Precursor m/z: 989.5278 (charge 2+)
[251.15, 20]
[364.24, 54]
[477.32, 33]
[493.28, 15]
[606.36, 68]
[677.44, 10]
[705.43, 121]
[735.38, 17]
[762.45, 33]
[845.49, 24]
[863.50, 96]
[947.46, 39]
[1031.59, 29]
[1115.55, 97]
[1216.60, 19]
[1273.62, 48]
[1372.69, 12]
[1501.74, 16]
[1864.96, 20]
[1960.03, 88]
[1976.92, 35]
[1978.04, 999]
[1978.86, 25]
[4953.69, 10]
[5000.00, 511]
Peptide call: LHIIEVGTPAPDNQAFQK (confidence 65%); or LHILEVGTPAPDNQAFQK (confidence 35%)
What each peak is under the best match:
* 493.28 = y(4)
* 735.38 = y(6)
* 947.46 = y(8)
* 1115.55 = y(10)
* 1216.60 = y(11)
* 1273.62 = y(12)
* 1372.69 = y(13)
* 1501.74 = y(14)
* 1864.96 = y(17)
* 251.15 = b(2)
* 364.24 = b(3)
* 477.32 = b(4)
* 606.36 = b(5)
* 705.43 = b(6)
* 762.45 = b(7)
* 863.50 = b(8)
* 1031.59 = b(10)
* 845.49 = b(8)-H2O
* 677.44 = a(6)
* 1978.04 = p

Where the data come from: organism=Adineta vaga. The enzyme used for digestion was trypsin. Acquired on timsTOF Pro.